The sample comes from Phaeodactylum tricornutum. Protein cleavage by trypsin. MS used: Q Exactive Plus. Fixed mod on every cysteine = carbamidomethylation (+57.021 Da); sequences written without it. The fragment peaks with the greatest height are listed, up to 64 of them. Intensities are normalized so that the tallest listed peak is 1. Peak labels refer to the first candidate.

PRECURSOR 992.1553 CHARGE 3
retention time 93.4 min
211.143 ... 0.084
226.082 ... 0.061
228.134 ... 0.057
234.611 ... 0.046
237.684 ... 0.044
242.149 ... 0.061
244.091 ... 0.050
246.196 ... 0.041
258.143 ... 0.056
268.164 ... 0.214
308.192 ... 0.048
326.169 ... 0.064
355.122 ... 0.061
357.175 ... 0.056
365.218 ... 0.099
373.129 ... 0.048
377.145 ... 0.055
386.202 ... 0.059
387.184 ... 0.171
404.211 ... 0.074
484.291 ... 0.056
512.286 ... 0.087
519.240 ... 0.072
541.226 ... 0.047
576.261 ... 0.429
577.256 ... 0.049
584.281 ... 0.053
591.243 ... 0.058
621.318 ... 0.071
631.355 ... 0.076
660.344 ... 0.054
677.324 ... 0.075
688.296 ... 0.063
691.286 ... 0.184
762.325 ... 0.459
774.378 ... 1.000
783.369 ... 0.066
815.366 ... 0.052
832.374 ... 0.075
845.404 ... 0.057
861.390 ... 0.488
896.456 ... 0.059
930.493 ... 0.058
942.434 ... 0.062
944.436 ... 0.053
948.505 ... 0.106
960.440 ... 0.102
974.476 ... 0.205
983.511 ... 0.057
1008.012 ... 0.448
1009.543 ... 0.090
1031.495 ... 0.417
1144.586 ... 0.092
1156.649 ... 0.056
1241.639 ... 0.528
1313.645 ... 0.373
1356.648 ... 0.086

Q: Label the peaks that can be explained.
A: 404.211 (y3 +QEK), 519.240 (y4 +D), 576.261 (y5 +G), 691.286 (y6 +D), 762.325 (y7 +A), 861.390 (y8 +V), 974.476 (y9 +L), 1031.495 (y10 +G), 1144.586 (y11 +L), 1241.639 (y12 +P), 621.318 (y12++), 1356.648 (y13 +D), 1008.012 (y19++), 591.243 (b5), 832.374 (b8 +LGA), 960.440 (b9 +Q), 258.143 (y2-H2O), 386.202 (y3-H2O), 387.184 (y3-NH3), 845.404 (y16-H2O++), 815.366 (b8-NH3), 942.434 (b9-H2O), 211.143 (internal-PL), 226.082 (internal-EN-H2O), 242.149 (internal-LGA), 244.091 (internal-EN), 268.164 (internal-PLG), 326.169 (internal-DPL), 357.175 (internal-NEL), 365.218 (internal-PPLG), 512.286 (internal-PPLGF), 677.324 (internal-PLGFFD)

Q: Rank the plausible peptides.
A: AFENELGAQPPLGFFDPLGLVADGDQEK 0.99

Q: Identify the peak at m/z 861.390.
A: The peak at m/z 861.390 is assigned to y8, which represents the last 8 residues (VADGDQEK), charge 1+.